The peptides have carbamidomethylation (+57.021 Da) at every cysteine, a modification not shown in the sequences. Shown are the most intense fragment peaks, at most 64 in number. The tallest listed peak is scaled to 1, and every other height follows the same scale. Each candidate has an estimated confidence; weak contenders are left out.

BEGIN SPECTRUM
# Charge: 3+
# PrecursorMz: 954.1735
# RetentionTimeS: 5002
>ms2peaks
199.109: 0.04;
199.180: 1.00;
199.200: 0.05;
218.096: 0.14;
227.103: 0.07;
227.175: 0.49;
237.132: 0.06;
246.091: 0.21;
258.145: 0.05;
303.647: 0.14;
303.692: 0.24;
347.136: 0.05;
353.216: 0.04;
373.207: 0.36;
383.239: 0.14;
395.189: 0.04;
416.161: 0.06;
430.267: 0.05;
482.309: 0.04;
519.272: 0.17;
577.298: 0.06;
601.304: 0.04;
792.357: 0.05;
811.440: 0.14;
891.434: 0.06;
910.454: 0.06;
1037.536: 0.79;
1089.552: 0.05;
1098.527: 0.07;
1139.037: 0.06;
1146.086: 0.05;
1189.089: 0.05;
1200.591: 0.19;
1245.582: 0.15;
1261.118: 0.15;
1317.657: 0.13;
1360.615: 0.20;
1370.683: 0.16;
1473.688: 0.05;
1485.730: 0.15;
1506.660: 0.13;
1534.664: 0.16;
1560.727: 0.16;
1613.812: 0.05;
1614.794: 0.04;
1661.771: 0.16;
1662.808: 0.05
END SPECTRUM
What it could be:
#1 LILGSSLTELGYKDGLYPESQNVHVK, probable
PTMs: none; Chemical formula: C129H206N32O41; Theoretical neutral mass: 2859.5018 Da; Protein match: Carbamoyl phosphate synthase large chain (carB, Q8DUP3); Location: 859-884; Observed mass: 2859.499 Da; Residues whose order the peaks leave open: G4-S5, S6-Y12, G15-L16, P18-E19, S20-N22, H24-K26
Matched peaks: a2 199.180, y9 1037.536, b2 227.175, y10 1200.591, y9++ 519.272, y12 1370.683, y13 1485.730, y23++ 1261.118, y3 383.239, y7 811.440, y24++ 1317.657, int. PE 227.103, int. VH 237.132, y14 1613.812, y21++ 1189.089, int. LGS 258.145, y4 482.309, int. PE-CO 199.109

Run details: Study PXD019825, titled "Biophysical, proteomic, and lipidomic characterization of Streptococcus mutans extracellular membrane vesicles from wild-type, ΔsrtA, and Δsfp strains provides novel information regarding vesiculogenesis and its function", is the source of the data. The analysed material came from Streptococcus mutans serotype C. Sample conditions: material: cytoplasmic membrane; medium: Terleckyj defined medium; genotype: wild type. Proteins were proteolysed with trypsin. Spectra were acquired on Q Exactive HF.